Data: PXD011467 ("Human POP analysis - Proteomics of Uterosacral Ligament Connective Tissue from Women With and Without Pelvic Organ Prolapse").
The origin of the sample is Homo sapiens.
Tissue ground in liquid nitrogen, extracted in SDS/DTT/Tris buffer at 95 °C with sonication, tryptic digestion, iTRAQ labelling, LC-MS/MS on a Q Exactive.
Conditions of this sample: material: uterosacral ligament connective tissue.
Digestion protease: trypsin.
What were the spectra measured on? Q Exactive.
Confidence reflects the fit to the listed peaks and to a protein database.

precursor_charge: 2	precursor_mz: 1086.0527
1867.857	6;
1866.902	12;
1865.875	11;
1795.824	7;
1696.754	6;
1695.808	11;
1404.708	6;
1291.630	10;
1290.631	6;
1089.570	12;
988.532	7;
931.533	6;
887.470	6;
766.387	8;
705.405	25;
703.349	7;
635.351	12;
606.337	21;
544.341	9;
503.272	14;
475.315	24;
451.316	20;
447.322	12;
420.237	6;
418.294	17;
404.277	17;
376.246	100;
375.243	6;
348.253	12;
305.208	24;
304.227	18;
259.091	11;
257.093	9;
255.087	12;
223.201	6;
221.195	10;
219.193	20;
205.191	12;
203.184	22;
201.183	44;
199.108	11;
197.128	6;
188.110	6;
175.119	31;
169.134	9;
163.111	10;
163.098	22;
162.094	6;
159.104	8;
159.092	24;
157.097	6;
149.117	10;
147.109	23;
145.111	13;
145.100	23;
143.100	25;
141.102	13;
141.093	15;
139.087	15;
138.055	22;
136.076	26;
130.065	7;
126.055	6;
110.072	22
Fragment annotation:
  175.119 y1 +R
  503.272 y4 +AWA
  703.349 y6 +AE
  1696.754 y15
  1795.824 y16 +V
  376.246 b1 +[iTRAQ8plex]-A
  475.315 b2 +V
  635.351 b3 +C[Carbamidomethyl]
  348.253 a1
  447.322 a2
  159.092 imm W
  305.208 intact tag
Sequences that fit:
#1 [iTRAQ8plex]-AVC[Carbamidomethyl]M[Oxidation]LSNTTAVAEAWAR (confidence 90%)
Modified residues: an iTRAQ 8-plex tag on the N-terminus, carbamidomethylation on C3 and oxidation on M4
Chemical formula: C85[13C]7H151N26[15N]O29S2
Mass error: +4.2 ppm
Share of listed intensity explained: 28%
Bond coverage: 6 of 16
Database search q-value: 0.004
Protein: Tubulin alpha-1C chain (TUBA1C, Q9BQE3)
Protein positions: 374-390
Organism: Homo sapiens
Observed mass: 2170.091 Da
Order not shown by the fragments: M4-V11, A12-E13, A14-A16